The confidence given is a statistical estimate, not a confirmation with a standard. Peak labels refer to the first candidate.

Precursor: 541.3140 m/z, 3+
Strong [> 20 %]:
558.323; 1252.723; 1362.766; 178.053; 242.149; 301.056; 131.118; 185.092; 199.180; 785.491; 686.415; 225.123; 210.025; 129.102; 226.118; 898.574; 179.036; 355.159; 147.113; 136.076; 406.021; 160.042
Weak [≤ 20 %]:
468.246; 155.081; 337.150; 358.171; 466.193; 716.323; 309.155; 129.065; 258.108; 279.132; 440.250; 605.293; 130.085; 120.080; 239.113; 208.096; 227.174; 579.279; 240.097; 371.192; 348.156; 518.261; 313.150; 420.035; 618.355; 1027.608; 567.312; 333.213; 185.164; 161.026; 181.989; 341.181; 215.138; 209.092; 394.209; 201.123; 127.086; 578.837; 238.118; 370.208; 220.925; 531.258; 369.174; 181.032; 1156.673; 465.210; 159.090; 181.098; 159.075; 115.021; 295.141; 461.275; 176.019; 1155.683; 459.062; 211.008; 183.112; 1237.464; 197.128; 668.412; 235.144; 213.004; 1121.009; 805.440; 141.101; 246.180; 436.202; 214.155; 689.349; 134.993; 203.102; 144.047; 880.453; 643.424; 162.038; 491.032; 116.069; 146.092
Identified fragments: 147.113 (y1), 246.180 (y2), 333.213 (y3), 461.275 (y5), 558.323 (y6), 686.415 (y7), 785.491 (y8), 898.574 (y9), 1027.608 (y10), 1155.683 (y12), 1252.723 (y13), 242.149 (b2), 370.208 (b3), 129.102 (y1-18), 130.085 (y1-17), 668.412 (y7-18), 618.355 (y13-17^2), 1362.766 (y14-18), 225.123 (b2-17), 214.155 (a2), 226.118 (int PGA), 240.097 (int GAE-18), 258.108 (int GAE), 313.150 (int PGAS), 355.159 (int PGAE), 371.192 (int GAEL), 468.246 (int PGAEL), 567.312 (int PGAELV)
Leading candidate: LQQPGAELVKPGASVK
Estimated confidence: confident, 99%
Molecular formula: C72H124N20O22 | Calculated mass: 1620.9199 Da | Neutral mass: 1620.920 Da | Cleavage: one end was not made by the enzyme | Stretches of unproven order: L1-Q2, G5-A6, G12-A13

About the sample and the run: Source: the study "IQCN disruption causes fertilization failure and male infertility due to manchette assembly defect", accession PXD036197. Source species: Mus musculus. Sample details: strain: C57BL/6J; material: testis; time: 8 weeks of age; extract: calmodulin immunoprecipitation eluate. Proteins were proteolysed with trypsin. The instrument used was Q Exactive HF. Note that fragments of known charge are reported as if singly charged.